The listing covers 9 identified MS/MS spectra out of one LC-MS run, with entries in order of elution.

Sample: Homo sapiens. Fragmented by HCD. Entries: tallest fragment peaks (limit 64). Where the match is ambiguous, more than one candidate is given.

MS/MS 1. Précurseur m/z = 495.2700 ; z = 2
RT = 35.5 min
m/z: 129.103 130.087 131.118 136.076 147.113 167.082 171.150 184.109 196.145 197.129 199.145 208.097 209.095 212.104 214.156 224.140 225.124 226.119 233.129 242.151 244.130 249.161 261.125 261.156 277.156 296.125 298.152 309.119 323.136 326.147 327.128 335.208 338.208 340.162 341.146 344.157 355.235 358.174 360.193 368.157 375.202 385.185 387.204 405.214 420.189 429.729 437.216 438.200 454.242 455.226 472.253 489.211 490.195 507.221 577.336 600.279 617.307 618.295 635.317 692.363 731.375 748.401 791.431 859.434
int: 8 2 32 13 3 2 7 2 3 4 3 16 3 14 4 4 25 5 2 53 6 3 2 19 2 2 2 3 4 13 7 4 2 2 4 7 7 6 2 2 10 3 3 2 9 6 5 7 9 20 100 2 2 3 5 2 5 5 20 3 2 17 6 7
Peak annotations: y(1) at 147.113 | y(2) at 261.156 | y(3) at 375.202 | y(4) at 472.253 | y(5) at 635.317 | y(6) at 748.401 | b(2) at 242.151 | b(3) at 355.235 | y(1)-H2O at 129.103 | y(1)-NH3 at 130.087 | y(2)-NH3 at 244.130 | y(3)-NH3 at 358.174 | y(4)-H2O at 454.242 | y(4)-NH3 at 455.226 | y(5)-NH3 at 618.295 | y(6)-NH3 at 731.375 | y(7)-NH3 at 859.434 | b(2)-H2O at 224.140 | b(2)-NH3 at 225.124 | b(3)-NH3 at 338.208 | a(2) at 214.156 | internal PN-CO at 184.109 | internal PN at 212.104 | internal YP-CO at 233.129 | internal LY-CO at 249.161 | internal YP at 261.125 | internal LY at 277.156 | internal PNN at 326.147 | internal QLY at 405.214 | internal YPNN at 489.211 | Y immonium at 136.076
Assignment: LQLYPNNK (probable)

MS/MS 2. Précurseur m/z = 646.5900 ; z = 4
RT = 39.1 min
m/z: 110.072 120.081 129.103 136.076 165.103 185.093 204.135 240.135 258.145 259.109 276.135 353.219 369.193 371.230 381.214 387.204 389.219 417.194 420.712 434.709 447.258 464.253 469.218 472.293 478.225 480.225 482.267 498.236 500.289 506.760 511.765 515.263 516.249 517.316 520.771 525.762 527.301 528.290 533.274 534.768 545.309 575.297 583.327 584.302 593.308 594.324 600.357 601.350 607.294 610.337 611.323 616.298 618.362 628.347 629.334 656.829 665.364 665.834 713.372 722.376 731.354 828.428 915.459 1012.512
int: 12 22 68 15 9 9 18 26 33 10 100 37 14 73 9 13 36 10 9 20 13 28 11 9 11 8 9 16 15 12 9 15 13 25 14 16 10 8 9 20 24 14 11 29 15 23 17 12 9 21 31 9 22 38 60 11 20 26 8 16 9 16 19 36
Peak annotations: y(2) at 204.135 | y(5) at 447.258 | y(6) at 594.324 | y(7) at 665.364 | y(8) at 828.428 | y(9) at 915.459 | y(10) at 1012.512 | y(10)++ at 506.760 | b(3) at 417.194 | b(6) at 731.354 | b(7)++ at 434.709 | b(8)++ at 478.225 | b(9)++ at 534.768 | b(10)++ at 584.302 | b(11)++ at 665.834 | b(12)++ at 722.376 | y(1)-H2O at 129.103 | b(8)-H2O++ at 469.218 | b(9)-H2O++ at 525.762 | b(10)-H2O++ at 575.297 | b(11)-H2O++ at 656.829 | b(12)-H2O++ at 713.372 | internal AFG at 276.135 | H immonium at 110.072 | F immonium at 120.081 | Y immonium at 136.076
Assignment: RMEKGEHSIVYLKPSYAFGSVGK (secure)

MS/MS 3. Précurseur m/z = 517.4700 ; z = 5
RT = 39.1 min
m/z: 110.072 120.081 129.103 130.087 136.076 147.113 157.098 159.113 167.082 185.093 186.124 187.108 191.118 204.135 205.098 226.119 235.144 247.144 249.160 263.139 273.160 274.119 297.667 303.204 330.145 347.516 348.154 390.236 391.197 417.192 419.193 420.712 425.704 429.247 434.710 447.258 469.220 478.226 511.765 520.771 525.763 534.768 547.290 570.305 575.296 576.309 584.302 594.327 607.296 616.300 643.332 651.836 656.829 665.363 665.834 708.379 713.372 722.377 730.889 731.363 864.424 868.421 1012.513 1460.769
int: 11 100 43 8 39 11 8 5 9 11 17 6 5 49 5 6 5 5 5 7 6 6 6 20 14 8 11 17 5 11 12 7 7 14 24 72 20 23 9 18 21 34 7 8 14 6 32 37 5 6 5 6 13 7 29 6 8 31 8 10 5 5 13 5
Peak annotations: y(1) at 147.113 | y(2) at 204.135 | y(3) at 303.204 | y(4) at 390.236 | y(5) at 447.258 | y(6) at 594.327 | y(6)++ at 297.667 | y(7) at 665.363 | y(10) at 1012.513 | b(3) at 417.192 | b(7)++ at 434.710 | b(8)++ at 478.226 | b(9)++ at 534.768 | b(10)++ at 584.302 | b(11)++ at 665.834 | b(12)++ at 722.377 | y(1)-H2O at 129.103 | y(1)-NH3 at 130.087 | y(2)-H2O at 186.124 | y(2)-NH3 at 187.108 | y(5)-H2O at 429.247 | b(7)-H2O++ at 425.704 | b(8)-H2O++ at 469.220 | b(9)-H2O++ at 525.763 | b(10)-H2O++ at 575.296 | b(11)-H2O++ at 656.829 | b(12)-H2O++ at 713.372 | internal VG at 157.098 | internal PS-H2O at 167.082 | internal PS at 185.093 | internal FG at 205.098 | internal VY-CO at 235.144 | internal VY at 263.139 | internal PSY-H2O at 330.145 | internal PSY at 348.154 | internal FGSV at 391.197 | internal PSYA at 419.193 | H immonium at 110.072 | F immonium at 120.081 | Y immonium at 136.076
Assignment: RMEKGEHSIVYLKPSYAFGSVGK (probable)

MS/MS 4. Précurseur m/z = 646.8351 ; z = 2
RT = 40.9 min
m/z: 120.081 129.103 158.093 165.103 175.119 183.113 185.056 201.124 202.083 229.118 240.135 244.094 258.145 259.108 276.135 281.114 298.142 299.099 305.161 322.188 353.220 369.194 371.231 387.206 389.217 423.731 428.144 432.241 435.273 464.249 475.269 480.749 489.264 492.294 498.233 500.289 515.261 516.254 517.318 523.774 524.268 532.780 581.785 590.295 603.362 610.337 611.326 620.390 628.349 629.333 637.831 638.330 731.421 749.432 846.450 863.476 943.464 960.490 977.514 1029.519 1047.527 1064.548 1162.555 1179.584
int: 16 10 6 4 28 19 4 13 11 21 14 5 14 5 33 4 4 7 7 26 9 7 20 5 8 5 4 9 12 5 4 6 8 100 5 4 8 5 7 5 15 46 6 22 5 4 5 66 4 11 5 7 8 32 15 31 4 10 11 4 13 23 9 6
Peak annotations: y(1) at 175.119 | y(2) at 322.188 | y(3) at 435.273 | y(4) at 492.294 | y(5) at 620.390 | y(6) at 749.432 | y(7) at 863.476 | y(7)++ at 432.241 | y(8) at 977.514 | y(8)++ at 489.264 | y(9) at 1064.548 | y(9)++ at 532.780 | y(10) at 1179.584 | y(10)++ at 590.295 | b(2) at 229.118 | y(1)-NH3 at 158.093 | y(2)-NH3 at 305.161 | y(4)-NH3 at 475.269 | y(5)-NH3 at 603.362 | y(6)-H2O at 731.421 | y(7)-NH3 at 846.450 | y(7)-NH3++ at 423.731 | y(8)-NH3 at 960.490 | y(8)-NH3++ at 480.749 | y(9)-NH3 at 1047.527 | y(9)-H2O++ at 523.774 | y(9)-NH3++ at 524.268 | y(10)-NH3 at 1162.555 | y(10)-NH3++ at 581.785 | b(3)-H2O at 298.142 | a(2) at 201.124 | precursor-H2O++ at 637.831 | internal SN at 202.083 | internal EK-H2O at 240.135 | internal NE at 244.094 | internal EK at 258.145 | F immonium at 120.081 | precursor-H2O++ M+1 at 638.330
Assignment: LDSNNEKGLFR (secure)

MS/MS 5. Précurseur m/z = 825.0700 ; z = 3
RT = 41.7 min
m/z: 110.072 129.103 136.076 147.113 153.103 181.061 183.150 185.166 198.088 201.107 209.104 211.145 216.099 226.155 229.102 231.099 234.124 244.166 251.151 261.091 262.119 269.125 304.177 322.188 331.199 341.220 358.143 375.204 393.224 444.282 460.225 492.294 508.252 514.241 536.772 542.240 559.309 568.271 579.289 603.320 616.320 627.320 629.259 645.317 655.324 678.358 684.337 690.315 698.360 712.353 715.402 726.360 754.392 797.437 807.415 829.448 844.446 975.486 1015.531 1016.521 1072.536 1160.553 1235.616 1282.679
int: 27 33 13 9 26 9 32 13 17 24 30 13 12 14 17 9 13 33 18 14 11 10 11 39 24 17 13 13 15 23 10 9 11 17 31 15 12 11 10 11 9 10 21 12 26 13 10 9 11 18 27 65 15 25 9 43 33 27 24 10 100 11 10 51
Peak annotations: y(1) at 147.113 | y(2) at 244.166 | y(3) at 331.199 | y(4) at 444.282 | y(5) at 559.309 | y(7) at 715.402 | y(8) at 844.446 | y(9) at 975.486 | y(10) at 1072.536 | y(10)++ at 536.772 | y(12) at 1282.679 | b(2) at 261.091 | b(4) at 460.225 | b(6) at 690.315 | y(1)-H2O at 129.103 | y(2)-H2O at 226.155 | internal SGA-H2O at 198.088 | internal SGA at 216.099 | internal PME at 358.143 | internal PMEGVD at 629.259
Assignment: EMKATESGAQSAPLPMEGVDISPK (secure)

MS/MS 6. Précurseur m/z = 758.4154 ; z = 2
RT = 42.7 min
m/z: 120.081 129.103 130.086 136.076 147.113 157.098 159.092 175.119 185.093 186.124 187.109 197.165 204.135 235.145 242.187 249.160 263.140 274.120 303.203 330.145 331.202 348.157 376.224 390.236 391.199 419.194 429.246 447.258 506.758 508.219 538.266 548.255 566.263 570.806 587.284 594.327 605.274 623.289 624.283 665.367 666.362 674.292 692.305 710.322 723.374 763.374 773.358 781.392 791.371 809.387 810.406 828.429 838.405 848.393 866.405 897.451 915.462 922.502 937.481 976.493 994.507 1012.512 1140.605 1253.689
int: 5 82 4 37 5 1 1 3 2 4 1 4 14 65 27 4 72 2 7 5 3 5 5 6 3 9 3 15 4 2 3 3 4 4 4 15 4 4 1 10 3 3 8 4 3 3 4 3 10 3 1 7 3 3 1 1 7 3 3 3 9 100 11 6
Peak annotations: y(1) at 147.113 | y(2) at 204.135 | y(3) at 303.203 | y(4) at 390.236 | y(5) at 447.258 | y(6) at 594.327 | y(7) at 665.367 | y(8) at 828.429 | y(9) at 915.462 | y(10) at 1012.512 | y(10)++ at 506.758 | y(11) at 1140.605 | y(11)++ at 570.806 | y(12) at 1253.689 | b(2) at 263.140 | b(3) at 376.224 | b(8) at 922.502 | y(1)-H2O at 129.103 | y(1)-NH3 at 130.086 | y(2)-H2O at 186.124 | y(2)-NH3 at 187.109 | y(5)-H2O at 429.246 | y(9)-H2O at 897.451 | y(10)-H2O at 994.507 | a(2) at 235.145 | internal VG at 157.098 | internal PS at 185.093 | internal LK at 242.187 | internal PSY-H2O at 330.145 | internal PSY at 348.157 | internal FGSV at 391.199 | internal PSYA at 419.194 | internal PSYAF at 566.263 | F immonium at 120.081 | Y immonium at 136.076
Assignment: VYLKPSYAFGSVGK (secure)

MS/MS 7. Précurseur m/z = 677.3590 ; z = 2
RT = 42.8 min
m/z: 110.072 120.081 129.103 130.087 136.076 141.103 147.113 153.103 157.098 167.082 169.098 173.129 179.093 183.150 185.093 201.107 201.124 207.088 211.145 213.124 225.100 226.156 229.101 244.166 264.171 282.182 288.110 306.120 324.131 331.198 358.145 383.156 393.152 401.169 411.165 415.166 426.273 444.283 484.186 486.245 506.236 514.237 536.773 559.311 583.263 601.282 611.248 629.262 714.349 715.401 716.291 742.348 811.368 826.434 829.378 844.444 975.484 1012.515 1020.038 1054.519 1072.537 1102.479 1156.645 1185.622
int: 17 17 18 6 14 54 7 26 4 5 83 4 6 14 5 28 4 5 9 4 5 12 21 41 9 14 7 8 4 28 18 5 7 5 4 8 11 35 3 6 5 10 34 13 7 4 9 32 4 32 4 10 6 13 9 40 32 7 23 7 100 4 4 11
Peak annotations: y(1) at 147.113 | y(2) at 244.166 | y(3) at 331.198 | y(4) at 444.283 | y(5) at 559.311 | y(7) at 715.401 | y(8) at 844.444 | y(9) at 975.484 | y(10) at 1072.537 | y(10)++ at 536.773 | y(11) at 1185.622 | b(2) at 169.098 | b(3) at 282.182 | y(1)-H2O at 129.103 | y(1)-NH3 at 130.087 | y(2)-H2O at 226.156 | y(4)-H2O at 426.273 | y(8)-H2O at 826.434 | y(10)-H2O at 1054.519 | b(3)-H2O at 264.171 | a(2) at 141.103 | internal GV at 157.098 | internal SP-H2O at 167.082 | internal IS-CO at 173.129 | internal PL-CO at 183.150 | internal SP at 185.093 | internal PM-CO at 201.107 | internal IS at 201.124 | internal PL at 211.145 | internal PM at 229.101 | internal PME at 358.145 | internal EGVD at 401.169 | internal PMEG at 415.166 | internal PMEGV at 514.237 | internal PMEGVD at 629.262
Assignment: APLPMEGVDISPK (secure)

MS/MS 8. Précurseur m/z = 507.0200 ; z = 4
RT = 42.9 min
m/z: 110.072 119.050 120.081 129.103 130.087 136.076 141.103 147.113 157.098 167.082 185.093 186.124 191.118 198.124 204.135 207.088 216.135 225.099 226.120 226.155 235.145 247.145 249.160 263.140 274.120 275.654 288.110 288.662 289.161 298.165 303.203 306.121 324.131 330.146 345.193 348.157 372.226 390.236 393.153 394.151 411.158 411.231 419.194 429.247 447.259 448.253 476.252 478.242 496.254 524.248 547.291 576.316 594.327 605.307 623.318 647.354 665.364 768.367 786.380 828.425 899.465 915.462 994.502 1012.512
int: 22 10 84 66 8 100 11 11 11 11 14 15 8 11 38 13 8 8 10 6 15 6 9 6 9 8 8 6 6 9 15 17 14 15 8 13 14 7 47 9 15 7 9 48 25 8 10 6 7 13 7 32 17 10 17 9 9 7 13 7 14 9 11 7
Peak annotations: y(1) at 147.113 | y(2) at 204.135 | y(3) at 303.203 | y(4) at 390.236 | y(5) at 447.259 | y(6) at 594.327 | y(7) at 665.364 | y(8) at 828.425 | y(9) at 915.462 | y(10) at 1012.512 | y(1)-H2O at 129.103 | y(1)-NH3 at 130.087 | y(2)-H2O at 186.124 | y(4)-H2O at 372.226 | y(5)-H2O at 429.247 | y(6)-H2O at 576.316 | y(6)-H2O++ at 288.662 | y(7)-H2O at 647.354 | y(10)-H2O at 994.502 | b(9)-NH3++ at 547.291 | internal VG at 157.098 | internal PS-H2O at 167.082 | internal PS at 185.093 | internal HS-H2O at 207.088 | internal HS at 225.099 | internal KP at 226.155 | internal VY-CO at 235.145 | internal VY at 263.140 | internal PSY-H2O at 330.146 | internal PSY at 348.157 | internal PSYA at 419.194 | internal KPSY at 476.252 | H immonium at 110.072 | F immonium at 120.081 | Y immonium at 136.076
Assignment: [Carbamyl]-EHSIVYLKPSYAFGSVGK (secure)

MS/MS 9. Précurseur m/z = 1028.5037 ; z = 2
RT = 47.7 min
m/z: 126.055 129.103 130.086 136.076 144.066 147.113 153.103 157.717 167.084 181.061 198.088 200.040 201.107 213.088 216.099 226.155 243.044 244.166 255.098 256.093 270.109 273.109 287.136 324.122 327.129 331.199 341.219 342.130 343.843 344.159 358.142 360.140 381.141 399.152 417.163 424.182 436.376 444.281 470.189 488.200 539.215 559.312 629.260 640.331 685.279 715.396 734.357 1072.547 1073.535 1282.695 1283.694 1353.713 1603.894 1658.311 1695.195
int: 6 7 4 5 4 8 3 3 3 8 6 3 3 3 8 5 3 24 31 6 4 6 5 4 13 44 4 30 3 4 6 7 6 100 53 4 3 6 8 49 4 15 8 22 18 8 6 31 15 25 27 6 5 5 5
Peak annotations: y(1) at 147.113 | y(2) at 244.166 | y(3) at 331.199 | y(4) at 444.281 | y(5) at 559.312 | y(7) at 715.396 | y(10) at 1072.547 | y(13) at 1353.713 | b(1) at 144.066 | b(2) at 273.109 | b(3) at 360.140 | b(4) at 417.163 | b(5) at 488.200 | y(1)-H2O at 129.103 | y(1)-NH3 at 130.086 | y(2)-H2O at 226.155 | b(2)-H2O at 255.098 | b(3)-H2O at 342.130 | b(4)-H2O at 399.152 | b(5)-H2O at 470.189 | b(7)-H2O at 685.279 | internal QS-H2O at 198.088 | internal QS at 216.099 | internal AQS at 287.136 | internal SGAQ at 344.159 | internal PME at 358.142 | internal PMEGVD at 629.260
Assignment: [Acetyl]-TESGAQSAPLPMEGVDISPK (secure)